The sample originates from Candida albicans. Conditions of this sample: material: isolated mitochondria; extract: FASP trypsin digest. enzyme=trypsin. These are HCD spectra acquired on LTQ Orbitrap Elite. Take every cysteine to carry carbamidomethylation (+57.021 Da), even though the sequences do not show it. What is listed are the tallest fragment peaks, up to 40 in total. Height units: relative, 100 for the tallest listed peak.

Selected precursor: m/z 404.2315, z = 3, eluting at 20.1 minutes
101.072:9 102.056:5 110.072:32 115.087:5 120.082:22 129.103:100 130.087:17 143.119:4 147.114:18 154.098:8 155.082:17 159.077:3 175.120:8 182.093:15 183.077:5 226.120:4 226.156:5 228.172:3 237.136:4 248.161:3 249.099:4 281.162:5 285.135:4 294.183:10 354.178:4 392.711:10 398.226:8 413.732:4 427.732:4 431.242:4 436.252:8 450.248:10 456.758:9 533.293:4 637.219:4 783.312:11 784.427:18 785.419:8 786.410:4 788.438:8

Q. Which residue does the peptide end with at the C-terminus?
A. K, lysine.

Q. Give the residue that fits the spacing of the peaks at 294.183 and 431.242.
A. The separation is 137.059, consistent with histidine (H) at residue mass 137.059.

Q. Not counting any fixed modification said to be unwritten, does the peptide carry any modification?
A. Nope.

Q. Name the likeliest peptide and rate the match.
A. QAVKPQQHFK (prob. 99%)

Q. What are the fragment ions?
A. 147.11 y1, 294.18 y2, 431.24 y3, 392.71 y6^2, 456.76 y7^2, 129.10 y1-H2O, 130.09 y1-NH3, 533.29 y9-NH3^2, 182.09 b2-H2O, 183.08 b2-NH3, 281.16 b3-H2O, 450.25 b8-H2O^2, 101.07 a1, 398.23 precursor-H2O^3, 226.12 internal PQ, 226.16 internal KP, 228.17 internal VK, 285.14 internal HF, 354.18 internal PQQ, 110.07 imm H, 120.08 imm F

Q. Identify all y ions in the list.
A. y1, y2, y3, y6 and y7.

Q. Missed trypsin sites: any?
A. It has none.

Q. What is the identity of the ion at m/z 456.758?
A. m/z 456.758, ion y7^2, the last 7 residues (KPQQHFK), charge 2+.

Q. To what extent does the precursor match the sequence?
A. A theoretical m/z of 404.2279 puts the error at +8.9 ppm.